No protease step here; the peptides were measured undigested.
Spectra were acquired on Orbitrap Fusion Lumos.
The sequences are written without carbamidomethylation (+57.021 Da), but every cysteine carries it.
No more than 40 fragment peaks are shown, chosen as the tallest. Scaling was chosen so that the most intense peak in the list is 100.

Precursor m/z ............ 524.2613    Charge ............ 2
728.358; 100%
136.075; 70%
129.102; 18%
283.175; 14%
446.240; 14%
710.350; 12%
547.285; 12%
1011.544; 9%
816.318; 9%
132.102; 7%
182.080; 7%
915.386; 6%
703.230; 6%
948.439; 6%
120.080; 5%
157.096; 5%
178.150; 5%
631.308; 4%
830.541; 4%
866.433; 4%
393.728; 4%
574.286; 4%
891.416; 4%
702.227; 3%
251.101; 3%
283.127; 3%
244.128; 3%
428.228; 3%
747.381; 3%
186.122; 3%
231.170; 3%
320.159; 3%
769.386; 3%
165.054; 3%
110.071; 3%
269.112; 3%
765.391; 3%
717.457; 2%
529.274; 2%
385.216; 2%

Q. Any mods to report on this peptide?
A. Modifications to report: none.

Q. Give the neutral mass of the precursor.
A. Neutral mass = 2 × (m/z − 1.00728) = 1046.508 Da.

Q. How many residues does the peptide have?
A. Number of residues: 9.

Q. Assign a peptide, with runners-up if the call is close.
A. VGYPGKYTY, high, 99%

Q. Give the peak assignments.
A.
- y1, 182.08
- y2, 283.13
- y4, 574.29
- y5, 631.31
- y6, 728.36
- y7, 891.42
- y8, 948.44
- b2, 157.10
- b3, 320.16
- b7, 765.39
- b8, 866.43
- y6-H2O, 710.35
- b7-H2O, 747.38
- a2, 129.10
- internal GK, 186.12
- internal PGK, 283.18
- internal YPGK, 446.24
- internal PGKYT, 547.29
- immonium Y, 136.08

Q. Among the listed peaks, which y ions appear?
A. y1, y2, y4, y5, y6, y7 and y8.